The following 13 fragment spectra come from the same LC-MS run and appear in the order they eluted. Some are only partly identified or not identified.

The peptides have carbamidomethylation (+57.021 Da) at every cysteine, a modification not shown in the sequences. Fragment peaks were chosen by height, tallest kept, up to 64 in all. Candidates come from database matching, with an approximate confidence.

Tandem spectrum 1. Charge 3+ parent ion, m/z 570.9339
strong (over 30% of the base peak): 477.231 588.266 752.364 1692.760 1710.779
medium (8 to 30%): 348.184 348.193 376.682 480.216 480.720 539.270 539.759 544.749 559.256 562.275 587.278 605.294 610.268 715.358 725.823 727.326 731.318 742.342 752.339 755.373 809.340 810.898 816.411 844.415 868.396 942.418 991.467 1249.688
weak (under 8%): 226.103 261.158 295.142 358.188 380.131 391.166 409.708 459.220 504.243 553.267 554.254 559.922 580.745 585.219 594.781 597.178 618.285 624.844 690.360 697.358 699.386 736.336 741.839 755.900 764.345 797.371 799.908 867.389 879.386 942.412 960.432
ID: TVNKE[+14.0157]D[+14.0157]EDFQESNK
Confidence: 55%
Runners-up: TVNK[+14.0157]ED[+14.0157]EDFQESNK 20%; TVNK[+14.0157]E[+14.0157]DEDFQESNK 15%
The fragments leave the site open.
Interpreted peaks for the leading candidate: 1710.779 is precursor | 588.266 is y5-NH3 | 752.364 is y6 | 477.231 is y4 | 480.720 is b8++ isotope | 605.294 is y5 | 480.216 is b8++ | 844.415 is b7 | 587.278 is y5-H2O | 725.823 is b12++ | 348.184 is y3 | 715.358 is b6 | 816.411 is a7 | 544.749 is b9-H2O++ | 376.682 is y6++ | 697.358 is b6-H2O | 261.158 is y2 | 459.220 is y4-H2O | 867.389 is y7 | 391.166 is internal DFQ | 942.412 is b8-NH3 | 358.188 is b6++

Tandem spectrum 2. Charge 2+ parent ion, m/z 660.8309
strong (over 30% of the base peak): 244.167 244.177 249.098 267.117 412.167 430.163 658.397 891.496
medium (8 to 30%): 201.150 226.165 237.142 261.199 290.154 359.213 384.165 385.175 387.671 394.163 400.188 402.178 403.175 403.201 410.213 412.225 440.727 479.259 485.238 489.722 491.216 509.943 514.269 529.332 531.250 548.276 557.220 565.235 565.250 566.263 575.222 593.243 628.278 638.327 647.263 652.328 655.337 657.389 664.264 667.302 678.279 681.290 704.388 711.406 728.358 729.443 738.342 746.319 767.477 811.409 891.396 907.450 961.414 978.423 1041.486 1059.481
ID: [+27.9949]-HTYYAQVSVPK
Confidence: 85%
Runners-up: none in contention
Mods: formylation on the N-terminus | Chemical formula: C61H89N15O18 | Backbone bonds with an ion: 7 of 10
Interpreted peaks: 244.167 is y2 | 249.098 is b2-H2O | 891.496 is y8 | 412.167 is b3-H2O | 529.332 is y5 | 652.328 is precursor-NH3++ | 593.243 is b4 | 978.423 is b8 | 711.406 is y7-NH3 | 891.396 is b7 | 575.222 is b4-H2O | 664.264 is b5 | 489.722 is b8++ | 402.178 is a3 | 1059.481 is b9-H2O | 565.235 is a4 | 387.671 is b6-H2O++ | 657.389 is y6 | 961.414 is b8-NH3

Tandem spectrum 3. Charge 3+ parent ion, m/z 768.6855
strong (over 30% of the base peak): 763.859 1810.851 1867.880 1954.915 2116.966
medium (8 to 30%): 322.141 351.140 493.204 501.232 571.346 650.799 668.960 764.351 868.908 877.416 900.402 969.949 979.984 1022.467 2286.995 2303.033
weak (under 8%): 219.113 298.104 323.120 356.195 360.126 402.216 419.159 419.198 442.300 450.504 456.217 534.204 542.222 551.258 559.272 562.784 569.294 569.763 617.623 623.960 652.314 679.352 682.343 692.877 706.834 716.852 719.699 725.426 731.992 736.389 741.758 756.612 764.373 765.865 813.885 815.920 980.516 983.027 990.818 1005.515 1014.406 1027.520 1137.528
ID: DAYSGGQVNLYHVHS[+27.9949]EGWTR
Confidence: 25%
Runners-up: DAYSGGQVNLYHVHSEGWT[+27.9949]R 10%
The fragments leave the site open.
Interpreted peaks for the leading candidate: 1867.880 is y16 | 1954.915 is y17 | 1810.851 is y15 | 763.859 is y12++ | 900.402 is y7 | 322.141 is a3 | 868.908 is y14-NH3++ | 877.416 is y14++ | 419.159 is b4-H2O | 706.834 is y11++

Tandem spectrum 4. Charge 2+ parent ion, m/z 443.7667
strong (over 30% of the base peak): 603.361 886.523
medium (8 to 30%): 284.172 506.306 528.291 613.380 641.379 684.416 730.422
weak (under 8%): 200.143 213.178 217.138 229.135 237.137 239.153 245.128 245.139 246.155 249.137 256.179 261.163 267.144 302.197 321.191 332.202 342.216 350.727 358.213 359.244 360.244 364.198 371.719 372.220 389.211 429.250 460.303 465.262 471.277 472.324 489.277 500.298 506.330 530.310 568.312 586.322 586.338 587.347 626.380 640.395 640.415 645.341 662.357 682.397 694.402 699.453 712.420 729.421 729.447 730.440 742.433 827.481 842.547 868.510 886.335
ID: [+27.9949]-VRMLIAR
Confidence: 80%
Runners-up: none in contention
Interpreted peaks: 886.523 is precursor | 603.361 is y5 | 528.291 is b4 | 613.380 is a5 | 641.379 is b5 | 684.416 is a6 | 284.172 is b2 | 500.298 is a4 | 256.179 is a2 | 358.213 is internal MLI | 712.420 is b6 | 429.250 is internal MLIA | 359.244 is y3 | 742.433 is y6-NH3 | 246.155 is y2 | 472.324 is y4 | 586.338 is y5-NH3 | 267.144 is b2-NH3 | 694.402 is b6-H2O | 371.719 is y6-NH3++ | 342.216 is y3-NH3 | 321.191 is b5++

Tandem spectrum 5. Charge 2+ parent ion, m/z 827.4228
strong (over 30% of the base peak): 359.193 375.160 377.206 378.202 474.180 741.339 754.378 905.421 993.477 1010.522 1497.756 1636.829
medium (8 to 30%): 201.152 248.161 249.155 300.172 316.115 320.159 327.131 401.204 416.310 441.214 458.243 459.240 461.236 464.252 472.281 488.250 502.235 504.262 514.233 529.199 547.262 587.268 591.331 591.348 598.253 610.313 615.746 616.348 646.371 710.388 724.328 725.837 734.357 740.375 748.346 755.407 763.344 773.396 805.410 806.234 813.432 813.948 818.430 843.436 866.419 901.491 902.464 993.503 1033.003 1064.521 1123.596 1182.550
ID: [+27.9949]-KPYNLQQYTLETK
Confidence: 85%
Runners-up: K[+27.9949]PYNLQQYTLETK 5%
The fragments leave the site open.
Mods: formylation on the N-terminus | Chemical formula: C75H116N18O24 | Backbone bonds with an ion: 7 of 12
Interpreted peaks for the leading candidate: 1497.756 is y12 | 1010.522 is y8 | 377.206 is y3 | 359.193 is y3-H2O | 993.477 is y8-NH3 | 754.378 is b12++ | 378.202 is internal YTL | 591.331 is y5 | 1123.596 is y9 | 488.250 is internal PYNL | 514.233 is b4-NH3 | 248.161 is y2 | 818.430 is precursor-H2O++ | 610.313 is y10-H2O++ | 472.281 is y4-H2O | 740.375 is y12-H2O++

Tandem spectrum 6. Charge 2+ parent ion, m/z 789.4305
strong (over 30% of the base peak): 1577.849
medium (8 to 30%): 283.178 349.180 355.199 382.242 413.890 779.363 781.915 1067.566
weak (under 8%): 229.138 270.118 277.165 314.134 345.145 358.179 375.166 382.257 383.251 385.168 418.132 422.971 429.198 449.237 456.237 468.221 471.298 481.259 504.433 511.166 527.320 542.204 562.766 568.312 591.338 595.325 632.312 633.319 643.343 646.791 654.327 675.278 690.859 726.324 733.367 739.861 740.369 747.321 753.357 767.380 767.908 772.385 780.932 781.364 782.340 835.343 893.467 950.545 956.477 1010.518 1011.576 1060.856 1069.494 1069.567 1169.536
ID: no confident match

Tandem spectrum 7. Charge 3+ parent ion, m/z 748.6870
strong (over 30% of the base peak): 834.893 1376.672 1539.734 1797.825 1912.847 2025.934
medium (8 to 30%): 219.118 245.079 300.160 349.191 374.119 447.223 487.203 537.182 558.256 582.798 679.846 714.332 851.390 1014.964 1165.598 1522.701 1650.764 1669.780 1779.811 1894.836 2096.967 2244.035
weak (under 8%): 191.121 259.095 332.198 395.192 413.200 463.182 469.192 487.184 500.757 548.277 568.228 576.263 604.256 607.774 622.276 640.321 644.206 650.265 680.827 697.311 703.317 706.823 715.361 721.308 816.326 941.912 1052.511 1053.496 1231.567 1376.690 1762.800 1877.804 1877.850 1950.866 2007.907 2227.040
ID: unassigned

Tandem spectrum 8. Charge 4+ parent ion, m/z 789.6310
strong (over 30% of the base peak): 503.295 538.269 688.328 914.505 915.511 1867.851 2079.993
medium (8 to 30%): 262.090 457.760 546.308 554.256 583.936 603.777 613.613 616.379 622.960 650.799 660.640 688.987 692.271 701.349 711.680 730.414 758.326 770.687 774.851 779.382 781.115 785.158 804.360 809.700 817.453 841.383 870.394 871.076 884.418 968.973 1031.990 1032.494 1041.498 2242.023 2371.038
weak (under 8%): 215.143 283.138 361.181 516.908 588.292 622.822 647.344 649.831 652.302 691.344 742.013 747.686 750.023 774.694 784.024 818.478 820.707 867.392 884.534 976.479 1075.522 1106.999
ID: KHNHGFM[+15.9949]WN[+0.9840]EHLGYVLTCPSNLGTGLR
Confidence: 45%
Runners-up: KHN[+0.9840]HGFM[+15.9949]WNEHLGYVLTCPSNLGTGLR 10%; KHNHGFMW[+15.9949]N[+0.9840]EHLGYVLTCPSNLGTGLR 10%; KHNHGFMWN[+0.9840]EH[+15.9949]LGYVLTCPSNLGTGLR 10%
The fragments leave the site open.
Interpreted peaks for the leading candidate: 914.505 is y9 | 503.295 is y5 | 1867.851 is b15 | 457.760 is y9++ | 616.379 is y6 | 2242.023 is b18 | 1032.494 is b17-H2O++ | 817.453 is y8 | 730.414 is y7 | 1041.498 is b17++ | 774.851 is b12++ | 701.349 is y19+++ | 516.908 is b12+++ | 588.292 is y11++ | 361.181 is b6++

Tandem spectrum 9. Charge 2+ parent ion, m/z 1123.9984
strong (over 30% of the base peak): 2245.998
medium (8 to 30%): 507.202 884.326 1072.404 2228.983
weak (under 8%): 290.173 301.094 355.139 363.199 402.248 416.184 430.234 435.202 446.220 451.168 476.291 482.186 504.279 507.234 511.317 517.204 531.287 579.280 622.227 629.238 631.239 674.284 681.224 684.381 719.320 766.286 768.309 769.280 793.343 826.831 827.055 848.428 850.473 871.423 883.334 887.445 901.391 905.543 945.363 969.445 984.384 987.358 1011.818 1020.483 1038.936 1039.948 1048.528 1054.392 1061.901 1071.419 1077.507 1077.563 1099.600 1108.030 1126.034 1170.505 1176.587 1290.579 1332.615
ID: GILGYTEDQ[+0.9840]VVSTDFNGDCR
Confidence: 75%
Runners-up: none in contention
Interpreted peaks: 507.202 is y4 | 1071.419 is y9 | 768.309 is y6 | 883.334 is y7 | 504.279 is b5 | 1077.507 is b10 | 984.384 is y8 | 1176.587 is b11 | 1170.505 is y10 | 1054.392 is y9-NH3 | 945.363 is y16-NH3++ | 1038.936 is y18++

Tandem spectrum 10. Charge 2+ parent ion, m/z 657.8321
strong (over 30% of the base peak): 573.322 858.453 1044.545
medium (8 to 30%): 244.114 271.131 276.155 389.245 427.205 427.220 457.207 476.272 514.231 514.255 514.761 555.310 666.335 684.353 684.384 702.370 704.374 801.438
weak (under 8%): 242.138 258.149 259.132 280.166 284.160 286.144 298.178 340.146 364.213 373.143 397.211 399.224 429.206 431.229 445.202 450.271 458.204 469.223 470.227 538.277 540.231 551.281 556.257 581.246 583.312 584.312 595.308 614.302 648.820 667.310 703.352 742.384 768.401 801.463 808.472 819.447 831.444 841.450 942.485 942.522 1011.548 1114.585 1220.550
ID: [+27.9949]-EIWGVEPSLEK
Confidence: 90%
Runners-up: none in contention
Mods: formylation on the N-terminus | Chemical formula: C60H91N13O20 | Backbone bonds with an ion: 8 of 10
Interpreted peaks: 858.453 is y8 | 573.322 is y5 | 1044.545 is y9 | 684.353 is y6-H2O | 801.438 is y7 | 514.231 is b4 | 702.370 is y6 | 514.761 is y9-NH3++ isotope | 427.220 is internal EPSL | 514.255 is y9-NH3++ | 389.245 is y3 | 555.310 is y5-H2O | 271.131 is b2 | 276.155 is y2 | 476.272 is y4 | 457.207 is b3 | 280.166 is internal PSL-H2O | 429.206 is a3 | 648.820 is precursor-H2O++ | 259.132 is y2-NH3 | 258.149 is y2-H2O | 298.178 is internal PSL

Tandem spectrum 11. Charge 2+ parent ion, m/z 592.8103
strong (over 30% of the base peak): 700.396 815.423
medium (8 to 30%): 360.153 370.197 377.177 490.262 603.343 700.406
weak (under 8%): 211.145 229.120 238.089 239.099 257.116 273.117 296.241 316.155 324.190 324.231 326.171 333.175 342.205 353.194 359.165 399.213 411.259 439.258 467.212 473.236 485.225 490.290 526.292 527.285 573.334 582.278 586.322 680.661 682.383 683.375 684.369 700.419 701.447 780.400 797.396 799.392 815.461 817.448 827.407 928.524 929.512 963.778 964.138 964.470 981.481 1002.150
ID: [+27.9949]-DLLDPIISDR
Confidence: 85%
Runners-up: none in contention
Mods: formylation on the N-terminus | Chemical formula: C51H85N13O19 | Backbone bonds with an ion: 6 of 9
Interpreted peaks: 700.396 is y6 | 815.423 is y7 | 490.262 is y4 | 377.177 is y3 | 603.343 is y5 | 370.197 is b3 | 360.153 is y3-NH3 | 257.116 is b2 | 467.212 is b4-H2O | 342.205 is a3 | 473.236 is y4-NH3 | 326.171 is internal LDP | 324.231 is internal PII | 683.375 is y6-NH3 | 682.383 is y6-H2O | 229.120 is a2 | 273.117 is y2-NH3 | 485.225 is b4 | 211.145 is internal PI | 359.165 is y3-H2O | 582.278 is b5 | 411.259 is internal PIIS | 928.524 is y8 | 586.322 is y5-NH3 | 239.099 is b2-H2O | 439.258 is internal LLDP | 399.213 is y7-H2O++

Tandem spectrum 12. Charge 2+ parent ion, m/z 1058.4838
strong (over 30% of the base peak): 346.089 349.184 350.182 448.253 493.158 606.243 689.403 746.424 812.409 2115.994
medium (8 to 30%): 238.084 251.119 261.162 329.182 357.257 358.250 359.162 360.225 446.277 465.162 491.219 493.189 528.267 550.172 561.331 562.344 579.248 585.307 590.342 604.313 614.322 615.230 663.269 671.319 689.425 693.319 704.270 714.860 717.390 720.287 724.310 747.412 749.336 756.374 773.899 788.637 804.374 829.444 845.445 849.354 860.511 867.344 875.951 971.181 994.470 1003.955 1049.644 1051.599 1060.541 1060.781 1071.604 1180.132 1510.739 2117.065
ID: DDDFLGGFECTLGQIVSSK[+27.9949]
Confidence: 40%
Runners-up: none in contention
Interpreted peaks: 346.089 is b3 | 493.158 is b4 | 812.409 is y15++ | 606.243 is b5 | 465.162 is a4 | 720.287 is b7 | 663.269 is b6 | 491.219 is internal DDFL | 849.354 is b8-H2O | 561.331 is y5 | 1510.739 is y14

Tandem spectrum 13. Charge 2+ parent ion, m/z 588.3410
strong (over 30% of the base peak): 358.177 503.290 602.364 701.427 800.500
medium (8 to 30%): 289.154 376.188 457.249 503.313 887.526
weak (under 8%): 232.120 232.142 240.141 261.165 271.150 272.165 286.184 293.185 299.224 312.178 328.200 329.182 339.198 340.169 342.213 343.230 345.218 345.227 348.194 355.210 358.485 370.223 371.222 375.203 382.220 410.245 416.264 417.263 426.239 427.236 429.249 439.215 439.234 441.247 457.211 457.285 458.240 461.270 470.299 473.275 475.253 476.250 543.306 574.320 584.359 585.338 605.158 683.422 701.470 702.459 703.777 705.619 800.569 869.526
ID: [+27.9949]-FLSVVVSALGR
Confidence: 85%
Runners-up: none in contention
Mods: formylation on the N-terminus | Chemical formula: C54H90N14O15 | Backbone bonds with an ion: 8 of 10
Interpreted peaks: 701.427 is y7 | 358.177 is b3-H2O | 602.364 is y6 | 503.290 is y5 | 800.500 is y8 | 887.526 is y9 | 289.154 is b2 | 376.188 is b3 | 457.249 is b4-H2O | 869.526 is y9-H2O | 232.142 is y2 | 574.320 is b5 | 416.264 is y4 | 348.194 is a3 | 584.359 is y6-H2O | 683.422 is y7-H2O | 585.338 is y6-NH3 | 329.182 is internal SALG | 475.253 is b4 | 342.213 is y7-H2O++ | 345.227 is y3 | 328.200 is y3-NH3

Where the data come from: The digest was prepared with trypsin. Instrument of acquisition: timsTOF Pro.